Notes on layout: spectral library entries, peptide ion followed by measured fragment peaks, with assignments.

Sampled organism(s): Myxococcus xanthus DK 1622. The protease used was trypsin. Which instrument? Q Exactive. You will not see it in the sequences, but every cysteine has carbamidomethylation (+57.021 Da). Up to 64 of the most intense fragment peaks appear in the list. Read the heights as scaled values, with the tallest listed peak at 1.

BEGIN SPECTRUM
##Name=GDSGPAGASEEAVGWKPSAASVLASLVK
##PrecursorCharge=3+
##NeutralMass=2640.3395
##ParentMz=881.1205
m/z | I(rel) | Annotation
183.149 | 0.166 | 
186.124 | 0.208 | 
211.144 | 0.077 | 
213.160 | 0.099 | internal-VL
214.118 | 0.076 | 
226.119 | 0.144 | internal-GPA
242.077 | 0.093 | b3-H2O
242.113 | 0.132 | internal-SGP
246.182 | 0.107 | y2
252.109 | 0.068 | 
270.108 | 0.072 | 
271.104 | 0.073 | 
281.088 | 0.074 | 
295.141 | 0.089 | 
297.156 | 0.079 | internal-PAGA
299.099 | 0.201 | b4-H2O
313.152 | 0.107 | internal-SGPA
317.110 | 0.067 | b4
341.146 | 0.230 | 
352.162 | 0.102 | 
446.297 | 0.085 | y4
463.277 | 0.176 | 
467.182 | 0.121 | b6-H2O
471.269 | 0.300 | internal-VGWK
485.198 | 0.163 | b6
517.333 | 0.085 | y5
524.208 | 0.077 | b7-H2O
542.225 | 0.068 | b7
571.839 | 0.126 | y12^2
595.245 | 0.100 | b8-H2O
635.890 | 0.180 | y13^2
644.294 | 0.091 | 
713.312 | 0.077 | 
715.411 | 0.083 | 
739.373 | 0.137 | 
757.443 | 0.116 | y15^2
775.756 | 0.375 | 
779.398 | 0.083 | 
794.763 | 0.069 | y25^3
806.978 | 0.105 | y16^2
812.380 | 0.100 | 
820.395 | 0.166 | 
842.491 | 0.089 | y17^2
869.391 | 0.105 | b19-NH3^2
887.562 | 0.075 | y9
907.011 | 0.085 | y18^2
908.436 | 0.069 | 
909.444 | 0.074 | 
925.550 | 0.286 | 
971.544 | 0.117 | y19^2
973.484 | 0.070 | 
1015.052 | 0.456 | y20^2
1020.501 | 0.088 | 
1050.580 | 0.286 | y21^2
1051.549 | 0.094 | 
1055.491 | 0.085 | 
1079.081 | 0.885 | y22^2
1114.594 | 0.280 | y23^2
1142.678 | 1.000 | y12
1144.646 | 0.100 | 
1163.126 | 0.318 | y24^2
1191.631 | 0.100 | y25^2
1270.768 | 0.146 | y13
1513.880 | 0.193 | y15
END SPECTRUM
Match probability: 99%

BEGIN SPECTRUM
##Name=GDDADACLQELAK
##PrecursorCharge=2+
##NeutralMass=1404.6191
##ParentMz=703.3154
m/z | I(rel) | Annotation
101.072 | 0.153 | Q immonium
104.053 | 0.215 | 
110.072 | 0.160 | 
127.051 | 0.185 | 
129.103 | 0.466 | y1-H2O
130.086 | 0.244 | y1-NH3
133.043 | 0.114 | C(cam) immonium
136.076 | 0.252 | 
145.061 | 0.202 | a2
147.113 | 0.540 | y1
159.077 | 0.198 | internal-DA-CO
159.092 | 0.146 | 
169.097 | 0.191 | 
169.134 | 0.307 | 
173.056 | 0.475 | b2
175.119 | 0.303 | 
187.071 | 0.263 | internal-DA
214.119 | 0.278 | 
216.098 | 0.108 | 
217.137 | 0.182 | 
218.150 | 0.294 | y2
230.113 | 0.103 | 
231.061 | 0.125 | internal-DD
246.127 | 0.114 | 
288.082 | 1.000 | b3
302.098 | 0.305 | internal-DDA
313.114 | 0.157 | 
314.135 | 0.226 | 
331.125 | 0.169 | a4
331.236 | 0.216 | y3
359.119 | 0.179 | b4
360.159 | 0.109 | 
363.189 | 0.175 | 
371.191 | 0.144 | internal-LQE
375.207 | 0.208 | 
427.219 | 0.204 | 
436.230 | 0.220 | 
456.137 | 0.175 | b5-H2O
460.277 | 0.234 | y4
551.260 | 0.123 | y10-NH3^2
557.230 | 0.135 | 
575.251 | 0.110 | 
588.334 | 0.228 | y5
599.324 | 0.111 | 
606.285 | 0.114 | 
633.317 | 0.165 | 
674.884 | 0.182 | 
679.349 | 0.149 | 
685.326 | 0.119 | 
701.419 | 0.381 | y6
732.387 | 0.345 | 
762.361 | 0.129 | 
790.396 | 0.125 | 
839.474 | 0.112 | 
841.449 | 0.113 | 
861.452 | 0.528 | y7
875.441 | 0.178 | 
879.467 | 0.156 | 
932.487 | 0.477 | y8
946.485 | 0.247 | 
947.467 | 0.111 | 
978.524 | 0.199 | 
1047.516 | 0.543 | y9
1118.540 | 0.131 | 
END SPECTRUM
Match probability: 99%

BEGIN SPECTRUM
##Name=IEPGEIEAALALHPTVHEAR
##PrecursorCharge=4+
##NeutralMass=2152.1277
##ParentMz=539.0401
m/z | I(rel) | Annotation
155.081 | 0.250 | internal-PG
157.134 | 0.091 | internal-AL-CO
159.077 | 0.069 | internal-GE-CO
159.092 | 0.050 | 
171.113 | 0.067 | 
175.119 | 0.192 | y1
185.128 | 0.105 | internal-AL
187.072 | 0.107 | internal-GE
197.129 | 0.082 | 
215.139 | 0.560 | a2
234.124 | 0.067 | 
243.134 | 0.362 | b2
244.166 | 0.066 | 
246.156 | 0.233 | y2
251.150 | 0.108 | internal-LH
256.165 | 0.061 | internal-AAL
256.632 | 0.051 | y4^2
272.172 | 0.171 | 
284.124 | 0.452 | internal-EPG
300.156 | 0.068 | internal-GEI
317.194 | 0.049 | 
322.187 | 0.105 | internal-ALH
369.213 | 0.074 | a4
375.200 | 0.072 | y3
388.229 | 0.109 | 
397.208 | 0.183 | b4
405.217 | 0.221 | y7^2
464.742 | 0.084 | y8-H2O^2
473.746 | 0.205 | y8^2
512.255 | 0.075 | y4
519.268 | 0.100 | 
526.252 | 0.162 | b5
530.290 | 0.068 | y9^2
565.805 | 0.178 | y10^2
597.287 | 0.129 | internal-PGEIEA
606.303 | 0.259 | 
611.328 | 0.050 | y5
622.349 | 0.154 | y11^2
637.672 | 0.049 | y18^3
657.865 | 0.137 | y12^2
668.325 | 0.135 | 
679.374 | 0.086 | 
693.386 | 0.146 | y13^2
705.371 | 0.094 | 
712.373 | 0.073 | y6
716.386 | 0.051 | 
726.417 | 0.067 | 
727.443 | 0.054 | 
750.413 | 0.102 | 
757.909 | 0.106 | y14^2
758.414 | 0.113 | y14^2+i
776.408 | 0.074 | 
781.398 | 0.068 | 
791.427 | 0.057 | 
809.426 | 1.000 | y7
814.448 | 0.070 | y15^2
852.445 | 0.088 | 
907.473 | 0.061 | y17^2
907.978 | 0.075 | y17^2+i
910.535 | 0.057 | 
946.484 | 0.198 | y8
978.522 | 0.052 | 
1059.571 | 0.063 | y9
1130.615 | 0.075 | y10
END SPECTRUM
Match probability: 99%

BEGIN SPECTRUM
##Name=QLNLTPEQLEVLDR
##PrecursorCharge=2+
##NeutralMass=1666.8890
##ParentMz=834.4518
m/z | I(rel) | Annotation
120.081 | 0.079 | 
129.066 | 0.022 | 
129.102 | 0.052 | 
136.076 | 0.023 | 
147.113 | 0.023 | 
171.113 | 0.048 | 
175.119 | 0.193 | y1
193.122 | 0.025 | 
196.144 | 0.057 | 
197.129 | 0.136 | internal-LT-H2O
200.139 | 0.021 | internal-LN-CO
212.102 | 0.019 | 
214.155 | 0.223 | a2
215.139 | 0.023 | internal-LT
217.137 | 0.123 | 
224.139 | 0.074 | b2-H2O
225.123 | 0.087 | b2-NH3
227.625 | 0.030 | 
228.135 | 0.096 | internal-LN
230.114 | 0.025 | 
242.150 | 0.162 | b2
245.132 | 0.076 | 
282.170 | 0.112 | 
300.180 | 0.065 | 
311.171 | 0.071 | internal-NLT-H2O
329.181 | 0.049 | internal-NLT
338.182 | 0.081 | b3-H2O
339.166 | 0.255 | b3-NH3
356.193 | 0.143 | b3
403.229 | 0.030 | y3
407.228 | 0.018 | 
418.265 | 0.053 | 
424.255 | 0.056 | 
451.269 | 0.046 | b4-H2O
452.253 | 0.054 | b4-NH3
469.277 | 0.020 | b4
502.299 | 0.055 | y4
508.284 | 0.022 | 
534.304 | 0.060 | 
535.293 | 0.029 | 
536.274 | 0.018 | 
549.794 | 0.062 | y9^2
552.317 | 0.022 | b5-H2O
553.297 | 0.067 | b5-NH3
568.373 | 0.023 | 
597.327 | 0.109 | 
604.366 | 0.048 | 
631.342 | 0.026 | y5
696.351 | 0.019 | 
744.426 | 0.030 | y6
816.942 | 0.053 | 
825.448 | 0.161 | p-H2O^2
872.484 | 0.065 | y7
932.461 | 0.019 | 
946.560 | 0.023 | 
1076.587 | 0.020 | 
1098.580 | 1.000 | y9
1102.557 | 0.024 | 
1155.610 | 0.029 | 
1161.652 | 0.026 | 
1199.624 | 0.277 | y10
1312.716 | 0.116 | y11
1369.801 | 0.048 | 
1426.748 | 0.247 | y12
END SPECTRUM
Match probability: 99%

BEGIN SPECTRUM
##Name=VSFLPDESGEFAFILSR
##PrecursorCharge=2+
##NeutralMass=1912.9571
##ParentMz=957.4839
m/z | I(rel) | Annotation
143.118 | 0.029 | 
155.082 | 0.016 | 
169.097 | 0.023 | b2-H2O
171.113 | 0.048 | 
175.119 | 0.050 | y1
185.092 | 0.022 | internal-PD-CO
187.108 | 0.058 | b2
213.087 | 0.097 | internal-PD
233.165 | 0.066 | 
235.108 | 0.028 | internal-SF
262.151 | 0.059 | y2
284.158 | 0.014 | 
284.186 | 0.020 | 
316.166 | 0.587 | b3-H2O
318.149 | 0.058 | 
322.188 | 0.058 | 
334.176 | 0.208 | b3
342.128 | 0.085 | internal-PDE
348.192 | 0.024 | internal-SFL
375.235 | 0.059 | y3
419.266 | 0.071 | 
429.161 | 0.017 | internal-PDES
488.316 | 0.025 | y4
615.224 | 0.017 | internal-PDESGE
635.386 | 0.061 | y5
706.425 | 0.023 | y6
734.356 | 0.121 | y13^2
739.445 | 0.022 | 
746.213 | 0.016 | 
853.490 | 0.106 | y7
977.496 | 0.051 | 
978.517 | 0.021 | 
982.519 | 0.017 | y8
1039.548 | 0.103 | y9
1040.568 | 0.024 | 
1126.585 | 0.142 | y10
1133.599 | 0.023 | 
1255.631 | 0.143 | y11
1256.612 | 0.025 | 
1370.663 | 0.118 | y12
1467.711 | 1.000 | y13
1580.797 | 0.025 | y14
END SPECTRUM
Match probability: 99%

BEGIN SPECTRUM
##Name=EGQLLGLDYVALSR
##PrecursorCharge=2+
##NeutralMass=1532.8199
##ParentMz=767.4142
m/z | I(rel) | Annotation
110.072 | 0.057 | 
120.081 | 0.093 | 
129.066 | 0.106 | 
129.103 | 0.091 | 
130.087 | 0.051 | 
136.076 | 0.078 | Y immonium
143.118 | 0.046 | internal-LG-CO
147.113 | 0.031 | 
159.113 | 0.079 | 
169.061 | 0.085 | b2-H2O
171.113 | 0.089 | internal-LG
171.149 | 0.031 | 
173.129 | 0.047 | internal-LS-CO
175.119 | 0.136 | y1
183.149 | 0.040 | 
186.087 | 0.183 | internal-GQ
187.072 | 0.037 | b2
187.107 | 0.042 | 
197.128 | 0.051 | 
199.180 | 0.073 | internal-LL-CO
201.123 | 0.040 | internal-LS
204.097 | 0.051 | 
211.144 | 0.059 | 
227.175 | 0.058 | internal-LL
242.149 | 0.041 | internal-QL
243.134 | 0.051 | 
262.119 | 0.092 | 
262.151 | 0.068 | y2
269.124 | 0.034 | 
284.197 | 0.059 | internal-LLG
297.119 | 0.639 | b3-H2O
299.172 | 0.060 | internal-GQL
315.130 | 0.498 | b3
333.156 | 0.180 | 
365.182 | 0.089 | 
375.235 | 0.040 | y3
382.208 | 0.083 | 
383.192 | 0.111 | 
400.218 | 0.060 | a4
410.203 | 0.129 | b4-H2O
411.201 | 0.033 | 
428.214 | 0.151 | b4
432.224 | 0.081 | 
446.272 | 0.101 | y4
458.272 | 0.031 | 
496.275 | 0.057 | 
541.297 | 0.044 | b5
545.343 | 0.056 | y5
580.306 | 0.036 | b6-H2O
614.326 | 0.030 | 
708.403 | 0.208 | y6
727.410 | 0.031 | 
796.383 | 0.046 | 
815.391 | 0.030 | 
823.430 | 0.216 | y7
887.449 | 0.035 | 
936.516 | 0.136 | y8
993.536 | 1.000 | y9
1014.555 | 0.032 | 
1059.535 | 0.041 | 
1103.589 | 0.031 | 
1106.621 | 0.404 | y10
1139.537 | 0.039 | 
1219.707 | 0.143 | y11
END SPECTRUM
Match probability: 99%